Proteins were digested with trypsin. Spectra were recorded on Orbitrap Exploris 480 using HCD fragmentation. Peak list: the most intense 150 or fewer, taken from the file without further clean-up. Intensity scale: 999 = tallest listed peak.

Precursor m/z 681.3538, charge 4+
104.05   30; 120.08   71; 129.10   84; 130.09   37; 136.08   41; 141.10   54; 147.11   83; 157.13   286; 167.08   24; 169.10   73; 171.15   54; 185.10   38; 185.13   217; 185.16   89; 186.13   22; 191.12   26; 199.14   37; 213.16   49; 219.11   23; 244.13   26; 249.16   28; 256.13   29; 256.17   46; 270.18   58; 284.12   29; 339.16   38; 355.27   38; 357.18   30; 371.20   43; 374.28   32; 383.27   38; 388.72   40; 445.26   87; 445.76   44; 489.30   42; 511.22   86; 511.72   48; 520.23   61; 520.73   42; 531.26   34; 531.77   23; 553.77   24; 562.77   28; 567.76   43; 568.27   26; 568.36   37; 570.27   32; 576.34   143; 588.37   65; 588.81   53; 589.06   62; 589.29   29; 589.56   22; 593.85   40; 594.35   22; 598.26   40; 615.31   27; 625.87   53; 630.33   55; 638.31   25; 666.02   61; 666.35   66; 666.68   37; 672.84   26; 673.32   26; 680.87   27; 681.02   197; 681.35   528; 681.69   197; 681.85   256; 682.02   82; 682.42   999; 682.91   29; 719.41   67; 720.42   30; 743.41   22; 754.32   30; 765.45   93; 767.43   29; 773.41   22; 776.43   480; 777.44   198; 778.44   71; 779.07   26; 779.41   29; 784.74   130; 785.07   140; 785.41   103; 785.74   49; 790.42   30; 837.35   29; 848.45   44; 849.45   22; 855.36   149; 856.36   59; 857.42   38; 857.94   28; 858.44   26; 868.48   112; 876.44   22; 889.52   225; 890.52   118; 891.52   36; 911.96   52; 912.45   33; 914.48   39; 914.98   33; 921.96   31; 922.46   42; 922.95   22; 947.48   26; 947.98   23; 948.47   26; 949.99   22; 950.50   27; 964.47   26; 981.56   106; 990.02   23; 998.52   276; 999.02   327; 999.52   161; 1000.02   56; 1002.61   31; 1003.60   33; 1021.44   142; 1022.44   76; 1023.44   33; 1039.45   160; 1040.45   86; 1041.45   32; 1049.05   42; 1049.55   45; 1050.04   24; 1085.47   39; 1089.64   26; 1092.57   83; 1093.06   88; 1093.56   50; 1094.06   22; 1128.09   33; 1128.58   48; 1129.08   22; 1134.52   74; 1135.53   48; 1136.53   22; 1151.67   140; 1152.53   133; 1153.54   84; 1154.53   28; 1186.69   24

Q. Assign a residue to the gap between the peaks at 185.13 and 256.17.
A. The peaks are 71.04 apart, matching alanine (A) with residue mass 71.04.

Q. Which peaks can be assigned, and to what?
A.
- y1 +K, 147.11
- y5, 638.31
- y7 +PL, 848.45
- y14^2, 790.42
- y16^2 +TF, 914.48
- y17^2 +A, 949.99
- y18^2 +P, 998.52
- y18^3, 666.02
- y19^2 +T, 1049.05
- y20^2 +S, 1092.57
- y21^2 +A, 1128.09
- y22^3 +P, 784.74
- b2 +AL, 185.13
- b3 +A, 256.17
- b4 +D, 371.20
- y1-H2O, 129.10
- y1-NH3, 130.09
- y18-NH3^2, 990.02
- a2, 157.13
- p^4, 681.35
- int(PAS), 256.13
- int(ADP), 284.12
- int(PAST), 357.18
- Imm-F, 120.08
- Imm-Y, 136.08
- b2 M+1, 186.13
- y18^3 M+1, 666.35
- y18^3 M+2, 666.68
- y22^3 M+1, 785.07
- y22^3 M+2, 785.41
- y22^3 M+3, 785.74
- y7 M+1, 849.45
- y16^2 M+1, 914.98
- y17^2 M+1, 950.50
- y18^2 M+1, 999.02
- y18^2 M+2, 999.52
- y18^2 M+3, 1000.02
- y19^2 M+1, 1049.55
- y19^2 M+2, 1050.04
- y20^2 M+1, 1093.06
- y20^2 M+2, 1093.56
- y20^2 M+3, 1094.06

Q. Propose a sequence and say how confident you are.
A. ALADPASTPATFGRPGHINPLYAQEK
Assignment confidence: almost certain
Probable co-eluting peptide: VVEHEC[+57.0215]TPSILGMVDKVK [z=3] - b2 199.14, y3 374.28, y4 489.30, y5 588.37, y6 719.41, b6 754.32, y7 776.43, b7 855.36, y8 889.52, y9 1002.61, b9 1039.45, y10 1089.64, b10 1152.53, y11 1186.69